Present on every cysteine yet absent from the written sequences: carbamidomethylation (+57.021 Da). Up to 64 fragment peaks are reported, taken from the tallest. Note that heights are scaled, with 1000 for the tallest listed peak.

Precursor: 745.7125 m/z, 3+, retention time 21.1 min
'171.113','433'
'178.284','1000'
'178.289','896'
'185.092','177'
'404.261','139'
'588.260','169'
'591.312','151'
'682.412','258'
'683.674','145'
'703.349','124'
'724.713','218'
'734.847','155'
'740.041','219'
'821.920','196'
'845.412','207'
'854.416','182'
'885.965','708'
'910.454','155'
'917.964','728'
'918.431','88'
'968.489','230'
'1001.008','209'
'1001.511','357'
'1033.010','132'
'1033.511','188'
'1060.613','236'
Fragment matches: 171.113 [b2]; 404.261 [y3]; 588.260 [y9^2]; 734.847 [y12^2]; 740.041 [precursor-NH3^3]; 845.412 [y7-CH4SO]; 885.965 [y15-CH4SO^2]; 917.964 [y15^2]; 968.489 [y16^2]; 1001.008 [y17-CH4SO^2]; 1001.511 [y17-CH4SO^2 13C]; 1033.010 [y17^2]; 1033.511 [y17^2 13C]; 1060.613 [b10]
Potential peptides:
- GLETPLRPPVHEM[Oxidation]DNETRK (highly likely)
Modified residues: oxidation on M13
Formula: C94H155N29O32S
Theoretical neutral mass: 2234.1114 Da
Error: +1.9 ppm
Matched intensity: 53%
Bond coverage: 6 of 18
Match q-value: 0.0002
From protein: GTP cyclohydrolase 1 (folE, P0A6T7)
Protein positions: 19-37
Protein's organism: Escherichia coli
Order not shown by the fragments: G1-L2, P5-R7, P8-V10, H11-E16, T17-K19

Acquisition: The origin of the sample is Escherichia coli. Recorded for this sample: run type: fraction series; strain: K12; material: affinity pull-down eluate from cell lysate; genotype: SPA-tagged nusG; treatment: anti-FLAG pull-down, bait NusG; extract: sulfo-SDA crosslinked tryptic peptides, peptide size exclusion fraction; fraction: SEC fraction 08. The digestion used trypsin. Tandem mass spectra were obtained on Orbitrap Fusion Lumos.